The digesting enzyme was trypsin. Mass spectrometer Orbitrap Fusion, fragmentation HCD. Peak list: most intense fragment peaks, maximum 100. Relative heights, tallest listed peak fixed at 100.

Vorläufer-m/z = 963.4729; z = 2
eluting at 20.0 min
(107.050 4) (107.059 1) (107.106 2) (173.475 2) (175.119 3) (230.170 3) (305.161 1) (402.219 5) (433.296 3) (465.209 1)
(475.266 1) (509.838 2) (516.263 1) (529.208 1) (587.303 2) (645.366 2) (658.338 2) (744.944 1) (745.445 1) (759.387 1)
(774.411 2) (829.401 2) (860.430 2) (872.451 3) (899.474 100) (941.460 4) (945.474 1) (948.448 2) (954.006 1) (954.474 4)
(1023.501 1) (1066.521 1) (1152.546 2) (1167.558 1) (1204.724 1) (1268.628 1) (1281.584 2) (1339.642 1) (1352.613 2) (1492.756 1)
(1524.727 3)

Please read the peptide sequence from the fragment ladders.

The neutral mass calculated from the precursor m/z 963.4729 and charge 2+ is 1924.931 Da.

Start at 19.018 (water plus a proton) and follow the y series from the C-terminus:
y1 175.119: +156.101 = R
y ion 645.366: +470.247 = a gap, left open
y ion 774.411: +129.045 = E
y ion 1066.521: +292.110 = maybe E + Y; order not shown
y ion 1167.558: +101.037 = T
y ion 1339.642: +172.084 = maybe A + T; order not shown
y ion 1524.727: +185.085 = maybe A + N, or G + Q; order not shown
Step from the last y ion to MH+: 401.21 = maybe D + G, after taking off the terminal +229.16; order not shown

b series, N-terminal residue first, counted from a proton (1.007):
b2 402.219: +401.212 = maybe D + G, after taking off the terminal +229.16; order not shown
b ion 516.263: +114.044 = possibly N, or G + G
b ion 587.303: +71.040 = A
b ion 658.338: +71.035 = A
b ion 759.387: +101.049 = T
b ion 860.430: +101.043 = T
b ion 1023.501: +163.071 = Y
b ion 1152.546: +129.045 = E
b ion 1281.584: +129.038 = E
b ion 1352.613: +71.029 = A

Given the precursor mass, the b ion at 1352.613 and the y ion at 175.119 break bonds that are 399.21 apart: a gap, left open

Combined: [gap 401.212][gap 114.044]AATTYEEA[gap 399.21]R. These steps give only the mass of each gap.

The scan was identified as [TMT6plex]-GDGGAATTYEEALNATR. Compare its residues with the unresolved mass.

401.212 Da is [TMT6plex]-GD, whose residues add up to 401.211.
114.044 Da is GG, whose residues add up to 114.043.
399.21 Da is LNAT, whose residues add up to 399.212.
The peptide's calculated mass is 1924.933 Da.

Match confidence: very strong
Explained peaks: 175.12 y1 +R, 645.37 y6, 774.41 y7 +E, 1066.52 y9 +YE, 1167.56 y10 +T, 1268.63 y11 +T, 1339.64 y12 +A, 1524.73 y15 +GGA, 402.22 b2 +[TMT6plex]-GD, 516.26 b4 +GG, 587.30 b5 +A, 658.34 b6 +A, 759.39 b7 +T, 860.43 b8 +T, 1023.50 b9 +Y, 1152.55 b10 +E, 1281.58 b11 +E, 1352.61 b12 +A, 954.47 precursor-18^2, 230.17 tag ion